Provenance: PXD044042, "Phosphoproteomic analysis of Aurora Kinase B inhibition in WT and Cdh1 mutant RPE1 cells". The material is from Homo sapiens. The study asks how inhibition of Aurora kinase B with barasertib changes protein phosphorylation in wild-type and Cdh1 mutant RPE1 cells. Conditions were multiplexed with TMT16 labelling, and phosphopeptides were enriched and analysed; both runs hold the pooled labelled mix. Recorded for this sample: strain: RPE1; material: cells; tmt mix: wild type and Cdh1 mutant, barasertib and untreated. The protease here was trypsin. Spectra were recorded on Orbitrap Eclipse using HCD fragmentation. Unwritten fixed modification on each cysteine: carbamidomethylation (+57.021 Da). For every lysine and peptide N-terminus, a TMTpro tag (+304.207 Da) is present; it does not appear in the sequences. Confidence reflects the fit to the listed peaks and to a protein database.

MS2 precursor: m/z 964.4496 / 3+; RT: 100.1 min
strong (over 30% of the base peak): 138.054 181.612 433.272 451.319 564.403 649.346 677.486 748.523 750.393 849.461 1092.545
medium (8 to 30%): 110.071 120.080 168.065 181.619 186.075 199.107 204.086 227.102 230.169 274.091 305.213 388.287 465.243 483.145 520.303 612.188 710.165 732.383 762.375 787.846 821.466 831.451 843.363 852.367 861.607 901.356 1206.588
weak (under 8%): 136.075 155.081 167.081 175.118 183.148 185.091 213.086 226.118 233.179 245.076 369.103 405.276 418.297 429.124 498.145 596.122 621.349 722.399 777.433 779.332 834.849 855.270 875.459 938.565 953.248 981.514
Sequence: QSETVDQNS(ph)DS(ph)DEMLAILK (99%)
Modifications: phosphorylation on S9 and phosphorylation on S11
Chemical formula: C102[13C]14H195N25[15N]4O49P2S
Theoretical neutral mass: 2890.3205 Da
Share of listed intensity explained: 59%
Bonds covered: 12 of 18
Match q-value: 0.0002
Source protein: Transcriptional regulator ATRX (ATRX, P46100)
Neutral mass: 2890.327 Da
Order not shown by the fragments: D6-Q7, S9-M14
Assignments: 245.08 internal DE, 305.21 tag ion, 405.28 a1, 433.27 b1, 451.32 y1, 520.30 b2, 564.40 y2, 621.35 a3, 649.35 b3, 677.49 y3, 722.40 a4, 732.38 b4-18, 748.52 y4, 750.39 b4, 821.47 a5, 831.45 b5-18, 849.46 b5, 861.61 y5, 1092.55 b7, 1206.59 b8